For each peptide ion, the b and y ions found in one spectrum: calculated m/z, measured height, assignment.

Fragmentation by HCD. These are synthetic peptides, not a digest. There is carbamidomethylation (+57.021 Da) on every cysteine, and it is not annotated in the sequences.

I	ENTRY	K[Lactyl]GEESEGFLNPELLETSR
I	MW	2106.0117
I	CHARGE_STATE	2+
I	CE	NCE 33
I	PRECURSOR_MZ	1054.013
mz	Rel. Int.	annotation
944.505	100	y8
1058.548	51	y9
175.119	44	y1
1375.722	44	y12
387.187	42	b3
1171.632	37	y10
258.145	32	b2
1591.796	23	y14
1318.700	19	y11
492.241	18	y4
363.199	15	y3
1049.479	13	b9
516.230	12	b4

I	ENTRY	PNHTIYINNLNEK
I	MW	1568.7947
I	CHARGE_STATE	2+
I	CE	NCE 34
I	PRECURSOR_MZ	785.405
mz	Rel. Int.	annotation
1007.516	100	y8
1120.600	66	y9
1221.647	65	y10
390.198	57	y3
731.368	48	y6
349.162	46	b3
844.452	40	y7
450.210	30	b4
147.113	29	y1
679.857	25	y11^2
276.155	24	y2
503.282	24	y4
617.325	22	y5
726.357	21	b6
563.294	20	b5
212.103	18	b2
1067.527	16	b9
1358.706	15	y11
839.441	11	b7
953.484	9	b8
534.267	9	b9^2
477.246	6	b8^2
1180.611	6	b10
1294.654	4	b11
1423.696	3	b12
736.878	3	y12^2
590.809	2	b10^2
420.224	1	b7^2

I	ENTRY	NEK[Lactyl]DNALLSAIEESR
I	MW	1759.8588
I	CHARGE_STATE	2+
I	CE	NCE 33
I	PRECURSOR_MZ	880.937
mz	Rel. Int.	annotation
904.473	100	y8
791.389	90	y7
1017.557	74	y9
1317.664	58	y12
175.119	46	y1
444.209	36	b3
1202.638	35	y11
1088.595	33	y10
704.357	30	y6
262.151	29	y2
520.236	25	y4
391.194	25	y3
633.320	19	y5
1517.781	18	y13
744.316	14	b6
244.093	14	b2
559.236	12	b4

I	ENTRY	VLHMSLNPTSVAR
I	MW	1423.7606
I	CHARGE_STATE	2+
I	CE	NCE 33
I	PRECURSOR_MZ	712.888
mz	Rel. Int.	annotation
944.516	100	y9
1075.556	83	y10
350.219	67	b3
606.811	49	y11^2
630.357	37	y6
744.400	29	y7
175.119	28	y1
857.484	24	y8
1212.615	12	y11
663.353	9	y12^2
568.291	6	b5
795.418	5	b7
481.259	4	b4
246.156	3	y2

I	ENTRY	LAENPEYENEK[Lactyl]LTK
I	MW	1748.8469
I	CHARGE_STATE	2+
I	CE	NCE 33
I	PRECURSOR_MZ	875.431
mz	Rel. Int.	annotation
1322.647	100	y10
1096.552	70	y8
185.128	54	b2
661.827	49	y10^2
147.113	44	y1
314.171	33	b3
933.489	30	y7
1225.595	29	y9
361.245	20	y3
248.160	19	y2
561.361	18	y4
1436.690	18	y11
804.446	17	y6
428.214	17	b4